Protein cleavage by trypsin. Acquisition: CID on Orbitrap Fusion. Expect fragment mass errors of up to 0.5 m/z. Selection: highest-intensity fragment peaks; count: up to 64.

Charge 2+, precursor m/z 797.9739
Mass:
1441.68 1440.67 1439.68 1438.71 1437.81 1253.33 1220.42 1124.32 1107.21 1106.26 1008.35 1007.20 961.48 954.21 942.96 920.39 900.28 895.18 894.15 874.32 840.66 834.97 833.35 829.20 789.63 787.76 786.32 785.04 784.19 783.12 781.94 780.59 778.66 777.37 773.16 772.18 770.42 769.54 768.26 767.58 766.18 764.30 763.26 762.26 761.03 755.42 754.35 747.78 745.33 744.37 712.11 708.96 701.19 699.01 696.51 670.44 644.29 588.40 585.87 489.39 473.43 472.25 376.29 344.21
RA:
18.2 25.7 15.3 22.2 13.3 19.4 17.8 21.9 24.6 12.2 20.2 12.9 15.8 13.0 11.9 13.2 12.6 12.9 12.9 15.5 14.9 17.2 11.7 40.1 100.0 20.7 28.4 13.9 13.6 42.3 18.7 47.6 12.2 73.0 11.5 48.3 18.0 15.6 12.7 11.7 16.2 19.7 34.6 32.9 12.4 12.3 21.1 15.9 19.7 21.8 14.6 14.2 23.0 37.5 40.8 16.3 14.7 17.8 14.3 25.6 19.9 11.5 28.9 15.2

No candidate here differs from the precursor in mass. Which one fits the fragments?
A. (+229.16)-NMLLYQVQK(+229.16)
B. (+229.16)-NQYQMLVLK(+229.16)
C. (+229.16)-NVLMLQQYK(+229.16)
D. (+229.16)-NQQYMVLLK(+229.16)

(B)

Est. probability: 99%
Explained peaks: 344.21 = b1, 376.29 = y1, 472.25 = b2, 489.39 = y2, 588.40 = y3, 763.26 = b4, 764.30 = b4 isotope